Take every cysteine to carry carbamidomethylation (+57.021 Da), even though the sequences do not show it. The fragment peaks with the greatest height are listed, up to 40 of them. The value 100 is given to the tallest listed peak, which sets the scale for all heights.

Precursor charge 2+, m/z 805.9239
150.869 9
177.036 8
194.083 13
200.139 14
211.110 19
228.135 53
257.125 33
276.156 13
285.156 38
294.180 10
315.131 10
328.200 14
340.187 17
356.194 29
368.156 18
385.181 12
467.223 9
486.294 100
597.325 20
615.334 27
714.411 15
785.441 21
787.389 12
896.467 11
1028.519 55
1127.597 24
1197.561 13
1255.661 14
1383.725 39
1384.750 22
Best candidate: VQGAQVDQAVEPLEK
Certainty: near certain, 99%
Precursor mass error: +1.3 ppm | Explained intensity: 85% | Bond coverage: 10 of 14 | Measured neutral mass: 1609.833 Da
Labelled peaks: {"y2": 276.156, "y4": 486.294, "y5": 615.334, "y6": 714.411, "y7": 785.441, "y9": 1028.519, "y10": 1127.597, "y11": 1255.661, "y13": 1383.725, "b2": 228.135, "b3": 285.156, "b4": 356.194, "y5-H2O": 597.325, "y8-NH3": 896.467, "b2-NH3": 211.110, "b5-NH3": 467.223, "a2": 200.139, "a4": 328.200, "int QGA": 257.125, "int DQA": 315.131, "int EPL": 340.187, "int QGAQ": 385.181}

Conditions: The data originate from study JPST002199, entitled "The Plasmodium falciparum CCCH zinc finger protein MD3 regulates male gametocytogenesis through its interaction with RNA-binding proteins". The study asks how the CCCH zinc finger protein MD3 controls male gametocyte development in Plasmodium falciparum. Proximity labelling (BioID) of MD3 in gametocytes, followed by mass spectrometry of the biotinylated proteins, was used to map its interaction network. Recorded for this sample: organism: Plasmodium falciparum. Protease: trypsin. Which fragmentation method? HCD.